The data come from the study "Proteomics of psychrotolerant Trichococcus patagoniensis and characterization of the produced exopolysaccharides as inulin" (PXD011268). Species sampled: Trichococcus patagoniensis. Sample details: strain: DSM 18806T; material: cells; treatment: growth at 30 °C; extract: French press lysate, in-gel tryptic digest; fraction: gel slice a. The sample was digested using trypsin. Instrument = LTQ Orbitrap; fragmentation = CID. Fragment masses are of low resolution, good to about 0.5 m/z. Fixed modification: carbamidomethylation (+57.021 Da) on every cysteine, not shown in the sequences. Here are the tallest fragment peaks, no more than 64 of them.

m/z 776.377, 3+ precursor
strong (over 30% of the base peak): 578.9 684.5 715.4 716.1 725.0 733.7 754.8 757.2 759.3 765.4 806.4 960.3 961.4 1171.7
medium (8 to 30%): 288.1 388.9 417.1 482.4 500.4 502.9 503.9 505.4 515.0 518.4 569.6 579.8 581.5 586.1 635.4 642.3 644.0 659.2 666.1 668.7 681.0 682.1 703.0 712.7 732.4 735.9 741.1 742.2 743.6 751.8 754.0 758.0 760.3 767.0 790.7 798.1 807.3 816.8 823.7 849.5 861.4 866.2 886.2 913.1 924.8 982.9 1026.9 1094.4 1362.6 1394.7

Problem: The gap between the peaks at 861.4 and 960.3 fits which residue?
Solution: A residue mass of 99.1, that of valine (V), matches the observed gap of 98.9.

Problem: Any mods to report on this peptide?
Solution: Yes, oxidation on M1.

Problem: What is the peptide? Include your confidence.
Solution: M(+15.99)KQNPTPADGDPVVTEQDIQK - very high

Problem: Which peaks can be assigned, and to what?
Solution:
- y7+, 861.4
- y8+ +V, 960.3
- y10++ +PV, 578.9
- y14++, 758.0
- y15++ +P, 806.4
- b6+, 716.1
- b9++ +PAD, 500.4
- b11++ +GD, 586.1
- b13++ +PV, 684.5
- b14++ +V, 733.7
- b17++ +TEQ, 913.1
- b8-H2O+, 866.2
- b14-H2O++, 725.0
- b18-H2O++, 961.4
- b19++ or y19++, 1026.9

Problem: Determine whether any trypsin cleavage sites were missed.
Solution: 1; cleavage was missed after K2.